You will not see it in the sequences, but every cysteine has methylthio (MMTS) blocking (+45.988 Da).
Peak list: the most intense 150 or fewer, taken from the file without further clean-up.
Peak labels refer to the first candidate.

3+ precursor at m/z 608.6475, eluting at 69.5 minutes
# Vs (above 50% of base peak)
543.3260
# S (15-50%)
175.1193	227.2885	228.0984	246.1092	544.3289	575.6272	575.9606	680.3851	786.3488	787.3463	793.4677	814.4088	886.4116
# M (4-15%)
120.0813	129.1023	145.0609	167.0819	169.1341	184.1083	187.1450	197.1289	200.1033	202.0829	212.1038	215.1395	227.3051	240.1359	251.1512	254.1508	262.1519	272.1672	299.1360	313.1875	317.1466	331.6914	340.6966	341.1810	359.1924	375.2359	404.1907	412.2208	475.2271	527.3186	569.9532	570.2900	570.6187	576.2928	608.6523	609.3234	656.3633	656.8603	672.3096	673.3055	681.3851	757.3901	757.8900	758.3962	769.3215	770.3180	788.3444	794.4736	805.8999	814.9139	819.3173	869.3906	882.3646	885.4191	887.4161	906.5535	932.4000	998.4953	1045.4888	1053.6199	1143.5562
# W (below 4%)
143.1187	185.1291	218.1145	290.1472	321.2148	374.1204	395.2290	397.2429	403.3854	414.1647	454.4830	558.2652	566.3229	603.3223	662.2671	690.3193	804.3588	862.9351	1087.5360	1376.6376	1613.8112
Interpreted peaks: 543.33 -> y5, 680.39 -> y6, 544.33 -> y5 iso1, 575.63 -> y15^3, 175.12 -> y1, 793.47 -> y7, 575.96 -> y15^3 iso1, 814.41 -> y14^2, 906.55 -> y8, 120.08 -> imm(F), 576.29 -> y15^3 iso2, 169.13 -> a2, 212.10 -> internal PN, 340.70 -> y6^2, 757.39 -> y13^2, 272.17 -> y5^2, 299.14 -> internal PNS, 681.39 -> y6 iso1, 757.89 -> y13^2 iso1, 814.91 -> y14^2 iso1, 202.08 -> internal NS, 805.90 -> y14-17^2, 197.13 -> b2, 608.65 -> precursor^3, 375.24 -> y3, 1053.62 -> y9, 656.86 -> y11^2 iso1, 794.47 -> y7 iso1, 656.36 -> y11^2, 331.69 -> y6-18^2, 527.32 -> y9^2, 184.11 -> internal PN-28, 758.40 -> y13^2 iso2, 251.15 -> internal LH, 862.94 -> y15^2, 414.16 -> internal PNSD, 374.12 -> internal DEE, 397.24 -> y7^2
Best match: VPNSDEEFLLHPATVR - 99%
Calculated monoisotopic mass: 1822.9214 Da | Mass error: -0.4 ppm | Share of listed intensity explained: 52% | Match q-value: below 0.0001 | From protein: Fe-S cluster assembly factor HCF101, chloroplastic (HCF101, Q6STH5) | Observed mass: 1822.921 Da | Order taken from the database: S4-D5, P12-A13, T14-V15

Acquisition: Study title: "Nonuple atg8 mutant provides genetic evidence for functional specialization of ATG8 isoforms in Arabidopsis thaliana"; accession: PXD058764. Material from Arabidopsis thaliana was analysed. Sample details: strain: Col-0; material: seedlings, 7-day-old; extract: streptavidin pull-down of biotinylated proteins, on-bead trypsin digest. enzyme=trypsin. How were the spectra acquired? On Orbitrap Exploris 480, using HCD.